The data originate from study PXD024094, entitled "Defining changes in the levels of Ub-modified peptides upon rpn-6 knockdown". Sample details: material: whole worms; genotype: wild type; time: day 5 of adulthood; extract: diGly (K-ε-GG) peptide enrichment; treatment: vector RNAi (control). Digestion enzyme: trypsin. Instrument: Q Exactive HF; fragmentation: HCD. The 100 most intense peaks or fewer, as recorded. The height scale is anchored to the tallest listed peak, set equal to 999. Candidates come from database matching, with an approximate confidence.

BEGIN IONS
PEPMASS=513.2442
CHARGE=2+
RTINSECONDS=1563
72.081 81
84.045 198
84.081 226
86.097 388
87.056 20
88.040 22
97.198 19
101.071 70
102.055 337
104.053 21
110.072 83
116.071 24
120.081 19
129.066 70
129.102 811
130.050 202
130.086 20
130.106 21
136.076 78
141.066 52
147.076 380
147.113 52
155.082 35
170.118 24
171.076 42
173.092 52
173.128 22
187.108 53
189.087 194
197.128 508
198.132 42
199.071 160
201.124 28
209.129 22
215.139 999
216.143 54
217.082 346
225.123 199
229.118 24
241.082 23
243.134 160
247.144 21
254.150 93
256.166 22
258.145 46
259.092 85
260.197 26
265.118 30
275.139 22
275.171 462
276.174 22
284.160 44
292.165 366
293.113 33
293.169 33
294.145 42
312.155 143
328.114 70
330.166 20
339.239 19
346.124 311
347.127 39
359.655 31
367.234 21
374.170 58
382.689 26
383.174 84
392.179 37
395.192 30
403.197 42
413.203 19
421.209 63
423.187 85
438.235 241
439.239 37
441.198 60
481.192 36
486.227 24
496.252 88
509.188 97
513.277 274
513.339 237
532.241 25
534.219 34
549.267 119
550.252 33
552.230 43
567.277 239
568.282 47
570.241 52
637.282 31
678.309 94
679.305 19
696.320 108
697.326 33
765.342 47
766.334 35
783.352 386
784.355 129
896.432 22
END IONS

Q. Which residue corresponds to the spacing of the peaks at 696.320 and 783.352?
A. Delta = 87.032; match: serine (S) (residue mass 87.032).

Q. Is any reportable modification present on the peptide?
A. No, none to report.

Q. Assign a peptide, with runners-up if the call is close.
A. ELSEEYKQ
Confidence: 99%
Competing matches: none close

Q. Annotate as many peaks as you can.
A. 84.045 (imm E-H2O), 84.081 (imm K-NH3), 86.097 (imm L/I), 101.071 (imm Q), 102.055 (a1), 129.066 (y1-H2O), 130.050 (y1-NH3), 136.076 (imm Y), 147.076 (y1), 173.128 (internal-LS-CO), 189.087 (internal-SE-CO), 199.071 (internal-SE-H2O), 201.124 (internal-LS), 215.139 (a2), 216.143 (a2 M+1), 217.082 (internal-SE), 225.123 (b2-H2O), 241.082 (internal-EE-H2O), 243.134 (b2), 258.145 (y2-NH3), 259.092 (internal-EE), 265.118 (internal-EY-CO), 275.139 (y4-H2O^2+), 275.171 (y2), 276.174 (y2 M+1), 292.165 (internal-YK), 293.113 (internal-EY), 293.169 (internal-YK M+1), 312.155 (b3-H2O), 328.114 (internal-SEE-H2O), 330.166 (b3), 346.124 (internal-SEE), 347.127 (internal-SEE M+1), 383.174 (y6-H2O^2+), 392.179 (y6^2+), 421.209 (y3-NH3), 438.235 (y3), 439.239 (y3 M+1), 441.198 (b4-H2O), 509.188 (internal-SEEY), 549.267 (y4-H2O), 550.252 (y4-NH3), 567.277 (y4), 568.282 (y4 M+1), 570.241 (b5-H2O), 678.309 (y5-H2O), 696.320 (y5), 697.326 (y5 M+1), 765.342 (y6-H2O), 783.352 (y6), 784.355 (y6 M+1), 896.432 (y7)

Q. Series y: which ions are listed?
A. y1, y2, y3, y4, y5, y6 and y7.

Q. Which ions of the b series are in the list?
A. b2 and b3.